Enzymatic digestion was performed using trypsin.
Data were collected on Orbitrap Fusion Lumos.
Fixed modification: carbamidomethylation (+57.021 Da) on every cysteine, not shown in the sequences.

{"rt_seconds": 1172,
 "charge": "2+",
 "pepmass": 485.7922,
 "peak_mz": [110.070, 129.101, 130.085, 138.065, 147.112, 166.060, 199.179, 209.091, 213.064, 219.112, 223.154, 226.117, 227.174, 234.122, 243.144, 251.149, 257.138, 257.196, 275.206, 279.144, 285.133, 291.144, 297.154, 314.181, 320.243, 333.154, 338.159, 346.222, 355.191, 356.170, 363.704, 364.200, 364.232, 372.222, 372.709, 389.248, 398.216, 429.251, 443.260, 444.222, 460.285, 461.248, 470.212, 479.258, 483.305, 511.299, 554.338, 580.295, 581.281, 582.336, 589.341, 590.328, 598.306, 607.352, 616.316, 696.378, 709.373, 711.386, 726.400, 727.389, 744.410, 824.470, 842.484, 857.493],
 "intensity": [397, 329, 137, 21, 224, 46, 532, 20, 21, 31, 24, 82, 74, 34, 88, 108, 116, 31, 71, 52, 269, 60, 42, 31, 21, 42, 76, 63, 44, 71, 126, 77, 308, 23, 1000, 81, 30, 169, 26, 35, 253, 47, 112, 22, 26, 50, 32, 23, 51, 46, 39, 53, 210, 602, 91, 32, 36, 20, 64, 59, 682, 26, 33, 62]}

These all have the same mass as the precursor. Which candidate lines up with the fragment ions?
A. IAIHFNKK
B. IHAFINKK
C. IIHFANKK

Best fit: C

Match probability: 0.99
Fragment matches:
y1 147.11
y2 275.21
y3 389.25
y4 460.29
y5 607.35
y6 744.41
y6++ 372.71
y7 857.49
y7++ 429.25
b2 227.17
b3 364.23
b4 511.30
b5 582.34
b6 696.38
b7 824.47
y1-H2O 129.10
y1-NH3 130.09
y2-H2O 257.20
y3-NH3 372.22
y4-NH3 443.26
y5-NH3 590.33
y6-NH3 727.39
b3-H2O 346.22
a2 199.18
a4 483.31
a5 554.34
internal FA 219.11
internal IH-CO 223.15
internal NK 243.14
internal IH 251.15
internal HF-CO 257.14
internal HF 285.13
internal ANK 314.18
internal FAN 333.15
internal HFA 356.17
internal IHF 398.22
internal FANK 461.25
internal HFAN 470.21
imm H 110.07